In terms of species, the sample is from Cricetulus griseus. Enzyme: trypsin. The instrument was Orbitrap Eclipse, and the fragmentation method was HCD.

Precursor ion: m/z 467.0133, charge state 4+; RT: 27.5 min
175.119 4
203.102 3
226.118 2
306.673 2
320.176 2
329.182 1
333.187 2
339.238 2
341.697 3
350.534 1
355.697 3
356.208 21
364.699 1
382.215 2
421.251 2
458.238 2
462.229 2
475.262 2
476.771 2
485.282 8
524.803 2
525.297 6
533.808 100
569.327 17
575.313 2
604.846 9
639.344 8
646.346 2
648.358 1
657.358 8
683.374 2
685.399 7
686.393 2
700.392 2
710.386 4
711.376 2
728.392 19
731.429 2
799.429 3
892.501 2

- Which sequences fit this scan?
  KPLSSGSAAPQRPIATQR
Conf.: 99%
Competing matches: none in contention

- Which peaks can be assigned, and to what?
  175.119 y1+; 226.118 PQ internal; 320.176 b7-H2O++; 329.182 b7++; 339.238 b3+; 355.697 b8-H2O++; 356.208 y9+++; 364.699 b8++; 421.251 y7++; 458.238 y4-NH3+; 475.262 y4+; 476.771 y8-NH3++; 485.282 y8++; 524.803 y9-H2O++; 525.297 y9-NH3++; 533.808 y9++; 569.327 y10++; 604.846 y11++; 639.344 b13++; 648.358 y12++; 657.358 b7+; 685.399 y6+; 710.386 b8-H2O+; 728.392 b8+; 799.429 b9+

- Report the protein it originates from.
  Microtubule-associated protein RP/EB family member 1 (Mapre1, G3HE84), residues 151 to 168; the same sequence is also encoded elsewhere (other genes: 1).

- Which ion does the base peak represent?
  For m/z 533.808, the assignment is y9++: the last 9 residues (PQRPIATQR), charge 2+.

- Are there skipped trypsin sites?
  Missed cleavages: none.